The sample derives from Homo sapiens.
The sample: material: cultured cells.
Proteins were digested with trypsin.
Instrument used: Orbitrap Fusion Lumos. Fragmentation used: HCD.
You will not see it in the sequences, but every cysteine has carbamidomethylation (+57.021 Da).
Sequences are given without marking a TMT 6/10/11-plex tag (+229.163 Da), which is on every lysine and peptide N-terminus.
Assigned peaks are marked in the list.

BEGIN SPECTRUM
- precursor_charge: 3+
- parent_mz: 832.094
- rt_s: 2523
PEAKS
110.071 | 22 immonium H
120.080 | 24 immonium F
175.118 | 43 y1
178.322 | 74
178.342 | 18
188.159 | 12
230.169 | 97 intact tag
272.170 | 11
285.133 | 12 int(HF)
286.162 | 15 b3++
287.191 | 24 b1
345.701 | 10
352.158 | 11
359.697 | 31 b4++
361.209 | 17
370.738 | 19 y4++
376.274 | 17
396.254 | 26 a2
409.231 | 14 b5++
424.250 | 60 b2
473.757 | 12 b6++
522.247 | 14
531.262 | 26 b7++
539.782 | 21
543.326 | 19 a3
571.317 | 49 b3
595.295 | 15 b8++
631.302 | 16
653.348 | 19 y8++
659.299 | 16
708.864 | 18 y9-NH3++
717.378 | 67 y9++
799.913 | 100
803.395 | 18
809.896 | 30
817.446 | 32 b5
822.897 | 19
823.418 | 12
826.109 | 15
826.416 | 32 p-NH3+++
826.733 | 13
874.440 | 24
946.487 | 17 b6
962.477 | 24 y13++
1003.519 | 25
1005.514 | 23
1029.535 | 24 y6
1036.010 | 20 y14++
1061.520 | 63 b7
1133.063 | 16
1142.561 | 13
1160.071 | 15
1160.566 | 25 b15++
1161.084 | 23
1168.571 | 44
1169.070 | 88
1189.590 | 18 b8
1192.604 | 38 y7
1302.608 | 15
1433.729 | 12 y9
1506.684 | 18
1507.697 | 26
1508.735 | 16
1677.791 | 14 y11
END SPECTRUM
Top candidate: GHFFVEDQIYCEKHAR, 99%
Mods: only the fixed ones
Elemental formula: C107[13C]8H170N28[15N]2O30S
Theoretical neutral mass: 2493.2629 Da
Share of listed intensity explained: 54%
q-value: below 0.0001
Protein: PDZ and LIM domain protein 1 (PDLIM1, O00151)
Location: 297-312
Neutral mass: 2493.260 Da